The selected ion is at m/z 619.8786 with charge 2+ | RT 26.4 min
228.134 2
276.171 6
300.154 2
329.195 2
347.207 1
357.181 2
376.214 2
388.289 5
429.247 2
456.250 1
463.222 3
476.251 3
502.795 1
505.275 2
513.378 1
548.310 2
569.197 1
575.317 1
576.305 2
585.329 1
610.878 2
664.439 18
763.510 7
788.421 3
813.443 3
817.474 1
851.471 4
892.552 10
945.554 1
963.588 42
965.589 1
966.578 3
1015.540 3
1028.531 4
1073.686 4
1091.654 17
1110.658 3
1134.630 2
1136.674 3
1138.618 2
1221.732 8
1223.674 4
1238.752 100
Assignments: y_3 388.289, y_5 664.439, y_6 763.510, y_7 892.552, y_8 963.588, b_2 276.171, b_3 347.207, b_4 476.251, b_5 575.317, b_7 851.471, b_3-H2O 329.195, parent-H2O²⁺ 610.878, parent 1238.752, int. AEV 300.154, int. AEVY 463.222
ID: FKAEVYILKK
Conf.: 0.99
Molecular formula: C61H99N13O14; Mass error: -0.6 ppm; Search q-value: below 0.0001; Source protein: Elongation factor Tu (tuf, A5FIJ9); Protein positions: 306-315

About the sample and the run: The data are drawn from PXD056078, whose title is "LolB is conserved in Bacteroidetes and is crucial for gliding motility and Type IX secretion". Derived from Flavobacterium johnsoniae. The enzyme used for digestion was trypsin. MS/MS acquired on timsTOF Pro.